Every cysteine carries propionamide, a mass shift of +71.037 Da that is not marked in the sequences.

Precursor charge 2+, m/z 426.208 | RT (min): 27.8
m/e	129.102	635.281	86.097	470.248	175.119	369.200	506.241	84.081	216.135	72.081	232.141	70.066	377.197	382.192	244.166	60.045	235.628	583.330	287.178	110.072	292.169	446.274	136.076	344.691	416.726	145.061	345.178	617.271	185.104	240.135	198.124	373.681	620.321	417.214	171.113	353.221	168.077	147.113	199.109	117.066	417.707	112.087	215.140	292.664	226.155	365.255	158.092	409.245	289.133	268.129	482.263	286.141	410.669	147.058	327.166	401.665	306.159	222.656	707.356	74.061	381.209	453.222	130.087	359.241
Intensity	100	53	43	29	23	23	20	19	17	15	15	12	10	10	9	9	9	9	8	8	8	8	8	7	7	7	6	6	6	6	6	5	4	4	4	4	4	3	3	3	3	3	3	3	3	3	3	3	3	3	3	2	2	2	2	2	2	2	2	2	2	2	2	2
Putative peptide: SGSCSAIR
ID confidence: 0.99
Elemental formula: C32H58N12O13S | Theoretical neutral mass: 850.3967 Da | Backbone bonds with an ion: 5 of 7 | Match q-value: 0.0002
Fragment matches: immonium L/I 86.097, y1 175.119, a1 60.045, y4 446.274, b2 145.061, y6-H2O++ 345.178, y7-H2O++ 373.681, y5 620.321, a2 117.066, immonium R-NH3 112.087, y1-NH3 158.092, y6 707.356, y3 359.241

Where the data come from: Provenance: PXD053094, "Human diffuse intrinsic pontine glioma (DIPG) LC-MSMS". Derived from Homo sapiens. Sample details: material: anti-Flag immunoprecipitate from whole-cell lysate; extract: Flag affinity pull-down, SDS-PAGE gel bands. Enzymatic digestion was performed using trypsin. Which instrument and fragmentation? Q Exactive HF and HCD.